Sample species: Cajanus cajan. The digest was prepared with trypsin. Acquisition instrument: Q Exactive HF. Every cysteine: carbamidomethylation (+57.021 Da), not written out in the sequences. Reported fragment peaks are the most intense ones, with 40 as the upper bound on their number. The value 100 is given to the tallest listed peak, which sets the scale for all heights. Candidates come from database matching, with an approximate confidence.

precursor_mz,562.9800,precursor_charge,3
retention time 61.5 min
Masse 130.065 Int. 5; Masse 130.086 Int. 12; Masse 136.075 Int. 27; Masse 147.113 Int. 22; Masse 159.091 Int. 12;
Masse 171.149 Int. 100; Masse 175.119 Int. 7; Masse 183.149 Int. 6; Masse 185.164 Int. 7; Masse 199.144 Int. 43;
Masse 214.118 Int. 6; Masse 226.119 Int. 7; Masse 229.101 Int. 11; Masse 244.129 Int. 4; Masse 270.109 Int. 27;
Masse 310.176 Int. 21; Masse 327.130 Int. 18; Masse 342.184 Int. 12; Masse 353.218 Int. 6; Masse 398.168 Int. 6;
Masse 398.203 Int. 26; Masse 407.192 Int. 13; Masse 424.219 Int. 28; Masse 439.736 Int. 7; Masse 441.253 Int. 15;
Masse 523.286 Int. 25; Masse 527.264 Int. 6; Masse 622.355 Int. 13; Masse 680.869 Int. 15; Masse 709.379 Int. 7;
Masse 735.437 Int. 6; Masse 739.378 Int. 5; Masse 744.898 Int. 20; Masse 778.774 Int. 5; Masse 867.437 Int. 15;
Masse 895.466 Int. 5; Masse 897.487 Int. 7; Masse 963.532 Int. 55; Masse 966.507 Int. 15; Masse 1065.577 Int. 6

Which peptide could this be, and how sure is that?
VVAGPGDKPMIVVNYK
Assignment confidence: near certain, 99%
Runners-up: none

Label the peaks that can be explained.
147.113 [y1], 310.176 [y2], 424.219 [y3], 523.286 [y4], 622.355 [y5], 735.437 [y6], 963.532 [y8], 680.869 [y12^2], 709.379 [y13^2], 744.898 [y14^2], 199.144 [b2], 1065.577 [b11], 130.086 [y1-NH3], 407.192 [y3-NH3], 171.149 [a2], 214.118 [internal VN], 226.119 [internal AGP], 229.101 [internal PM], 244.129 [internal DK], 270.109 [internal PGD], 327.130 [internal GPGD], 342.184 [internal PMI], 398.203 [internal PGDK], 441.253 [internal PMIV], 136.075 [immonium Y]

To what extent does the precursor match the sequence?
Error in ppm: +0.4 (calculated m/z 562.9798).

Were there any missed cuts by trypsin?
None.